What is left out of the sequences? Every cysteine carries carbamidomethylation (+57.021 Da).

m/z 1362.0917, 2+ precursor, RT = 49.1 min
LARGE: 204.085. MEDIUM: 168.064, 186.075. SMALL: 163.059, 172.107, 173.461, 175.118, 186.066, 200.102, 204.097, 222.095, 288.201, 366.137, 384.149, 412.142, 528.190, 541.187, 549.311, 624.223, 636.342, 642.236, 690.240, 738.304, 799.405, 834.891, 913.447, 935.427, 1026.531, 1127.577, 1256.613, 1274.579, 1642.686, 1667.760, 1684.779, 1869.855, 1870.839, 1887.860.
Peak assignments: ox HexNAc-2H2O (168.064), a2 (172.107), y1 (175.118), ox HexNAc-H2O (186.075), b2 (200.102), ox HexNAc (204.085), y2 (288.201), ox HexHexNAc (366.137), b4-17 (412.142), ox Hex2HexNAc (528.190), b5-17 (541.187), y4 (549.311), y5 (636.342), b6-17 (642.236), y6 (799.405), y7 (913.447), y8 (1026.531), y9 (1127.577), y10 (1256.613), Y0 (1684.779), Y1 (1887.860)
Rank 1: QADNETINYSNFLR, glycosylated (about 1038 Da of glycan, composition uncertain) (90%)
Measured neutral mass: 2722.169 Da

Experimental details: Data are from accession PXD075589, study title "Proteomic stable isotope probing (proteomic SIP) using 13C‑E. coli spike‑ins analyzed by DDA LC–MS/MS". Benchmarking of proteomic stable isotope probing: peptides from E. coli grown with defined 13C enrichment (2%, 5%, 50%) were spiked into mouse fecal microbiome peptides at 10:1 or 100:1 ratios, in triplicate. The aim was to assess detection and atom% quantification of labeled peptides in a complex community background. The sample: organism: mouse gut microbiome with Escherichia coli spike-in; material: feces peptides spiked with E. coli peptides; treatment: 13C-labeled E. coli peptide spike-in; dose: 50 atom% 13C. Proteolysis: trypsin. Recorded with HCD fragmentation (instrument: Orbitrap Fusion).